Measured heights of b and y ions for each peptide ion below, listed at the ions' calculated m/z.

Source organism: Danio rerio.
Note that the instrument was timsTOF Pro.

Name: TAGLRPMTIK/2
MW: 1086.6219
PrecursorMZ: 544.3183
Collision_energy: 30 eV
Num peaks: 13
260.1969 24 y2
343.1976 22 b4
361.2445 27 y3
499.2987 57 b5
589.3378 30 y5
596.3515 39 b6
727.3920 12 b7
745.4389 26 y6
828.4396 100 b8
858.5229 23 y7
915.5444 22 y8
941.5237 78 b9
986.5815 50 y9

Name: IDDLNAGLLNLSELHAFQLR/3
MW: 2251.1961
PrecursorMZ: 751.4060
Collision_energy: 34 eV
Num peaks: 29
229.1183 40 b2
344.1452 32 b3
386.2166 62 y6^2
416.2616 47 y3
457.2293 100 b4
507.2800 35 y8^2
550.7960 44 y9^2
563.3300 23 y4
571.2722 70 b5
607.3380 78 y10^2
634.3671 48 y5
642.3093 29 b6
664.3595 26 y11^2
699.3308 27 b7
720.9016 73 y12^2
771.4260 51 y6
777.4435 65 y13^2
805.9543 46 y14^2
812.4149 10 b8
841.4728 83 y15^2
884.5101 9 y7
898.4943 42 y16^2
955.0363 51 y17^2
1012.5498 69 y18^2
1013.5527 30 y8
1070.0632 49 y19^2
1100.5847 58 y9
1213.6688 24 y10
1327.7117 10 y11

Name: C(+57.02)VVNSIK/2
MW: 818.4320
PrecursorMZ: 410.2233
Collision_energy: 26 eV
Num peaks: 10
260.1064 16 b2
260.1969 21 y2
347.2289 50 y3
359.1747 37 b3
461.2718 77 y4
473.2177 22 b4
560.2497 41 b5
560.3402 100 y5
659.4086 53 y6
673.3338 34 b6

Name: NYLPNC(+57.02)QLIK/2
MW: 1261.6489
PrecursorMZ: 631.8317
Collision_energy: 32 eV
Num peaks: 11
278.1135 51 b2
373.2809 43 y3
391.1976 100 b3
488.2504 38 b4
501.3395 42 y4
602.2933 11 b5
661.3702 28 y5
775.4131 12 y6
872.4658 95 y7
985.5499 35 y8
1116.5507 30 b9

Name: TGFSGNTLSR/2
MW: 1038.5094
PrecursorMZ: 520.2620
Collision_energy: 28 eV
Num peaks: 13
262.1510 16 y2
306.1448 33 b3
375.2350 29 y3
393.1768 14 b4
450.1983 15 b5
476.2827 28 y4
564.2413 11 b6
590.3256 33 y5
647.3471 42 y6
665.2889 20 b7
734.3792 100 y7
881.4476 19 y8
938.4690 15 y9

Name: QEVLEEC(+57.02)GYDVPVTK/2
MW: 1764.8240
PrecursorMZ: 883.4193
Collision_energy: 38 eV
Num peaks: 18
248.1605 48 y2
258.1085 94 b2
347.2289 40 y3
357.1768 95 b3
444.2816 100 y4
470.2609 63 b4
543.3501 76 y5
599.3035 84 b5
658.3770 40 y6
728.3461 81 b6
821.4404 41 y7
878.4618 41 y8
888.3768 14 b7
945.3983 14 b8
1038.4924 68 y9
1167.5350 32 y10
1223.4885 16 b10
1296.5776 40 y11

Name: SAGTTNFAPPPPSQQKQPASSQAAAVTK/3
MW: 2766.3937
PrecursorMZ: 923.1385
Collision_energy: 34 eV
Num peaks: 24
317.1456 42 b4
418.1932 9 b5
418.2660 53 y4
489.3031 9 y5
515.7800 47 y11^2
532.2361 42 b6
679.3046 46 b7
707.8860 47 y14^2
750.3417 100 b8
815.4314 56 y16^2
847.3945 17 b9
869.4314 22 b17^2
912.4841 54 y18^2
917.9578 33 b18^2
933.5000 21 y10
944.4472 39 b10
961.0105 37 y19^2
1009.5369 96 y20^2
1030.5527 9 y11
1045.0554 25 y21^2
1118.5897 9 y22^2
1158.6113 9 y12
1175.6111 34 y23^2
1226.1350 35 y24^2

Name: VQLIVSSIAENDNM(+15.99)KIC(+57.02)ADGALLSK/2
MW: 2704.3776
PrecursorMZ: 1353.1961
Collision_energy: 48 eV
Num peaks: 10
234.1448 78 y2
341.2183 60 b3
347.2289 70 y3
460.3130 37 y4
531.3501 32 y5
588.3715 80 y6
703.3985 82 y7
727.4349 52 b7
774.4356 43 y8
934.4662 100 y9